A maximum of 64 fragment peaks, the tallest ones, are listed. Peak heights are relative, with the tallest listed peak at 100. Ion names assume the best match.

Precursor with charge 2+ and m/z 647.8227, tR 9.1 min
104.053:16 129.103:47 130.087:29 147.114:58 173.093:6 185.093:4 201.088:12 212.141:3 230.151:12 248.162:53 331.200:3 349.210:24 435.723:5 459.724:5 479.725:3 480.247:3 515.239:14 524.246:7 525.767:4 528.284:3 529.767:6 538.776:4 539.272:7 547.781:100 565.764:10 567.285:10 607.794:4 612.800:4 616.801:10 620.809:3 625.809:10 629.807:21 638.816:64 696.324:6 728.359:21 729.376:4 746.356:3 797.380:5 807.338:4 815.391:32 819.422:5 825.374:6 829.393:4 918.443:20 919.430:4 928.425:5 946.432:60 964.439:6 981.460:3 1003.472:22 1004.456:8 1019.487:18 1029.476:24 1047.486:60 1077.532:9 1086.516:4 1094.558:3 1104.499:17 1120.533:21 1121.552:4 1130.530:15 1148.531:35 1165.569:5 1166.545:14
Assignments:
- y1 +K, 147.114
- y2 +T, 248.162
- y3 +T, 349.210
- y4 +M, 480.247
- y5 +S, 567.285
- y6 +E, 696.324
- y7 +E, 825.374
- y8 +R, 981.460
- y9 +L, 1094.558
- y9++, 547.781
- b2 +AE, 201.088
- b6, 728.359
- b7 +S, 815.391
- b8 +M, 946.432
- b9 +T, 1047.486
- b9++, 524.246
- b10 +T, 1148.531
- y1-H2O, 129.103
- y1-NH3, 130.087
- y2-H2O, 230.151
- y3-H2O, 331.200
- y8-NH3, 964.439
- y9-NH3, 1077.532
- y9-H2O++, 538.776
- y9-NH3++, 539.272
- b7-H2O, 797.380
- b8-H2O, 928.425
- b9-H2O, 1029.476
- b9-H2O++, 515.239
- b10-H2O, 1130.530
- b10-H2O++, 565.764
- a2, 173.093
- a8, 918.443
- a9, 1019.487
- a10, 1120.533
- parent-H2O++, 638.816
- int. ELRE, 528.284
- imm(M), 104.053
Proposed peptide: AELREESMTTK
Probability correct: 0.99
Other candidates: none found
Formula: C52H91N15O21S
Mass error: +5.7 ppm
Matched intensity: 82%
Cleavages seen: 9 of 10

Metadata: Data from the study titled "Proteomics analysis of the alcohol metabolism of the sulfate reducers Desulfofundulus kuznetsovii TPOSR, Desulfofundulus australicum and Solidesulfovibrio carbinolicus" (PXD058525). Sample conditions: material: cells; genotype: wild type; treatment: electron donor: ethanol; dose: 20 mM; medium: sulfate basal medium with cobalt and vitamin B12; time: mid-exponential phase. Proteins were digested with trypsin. Note that the data were acquired on Orbitrap Exploris 480 with HCD fragmentation.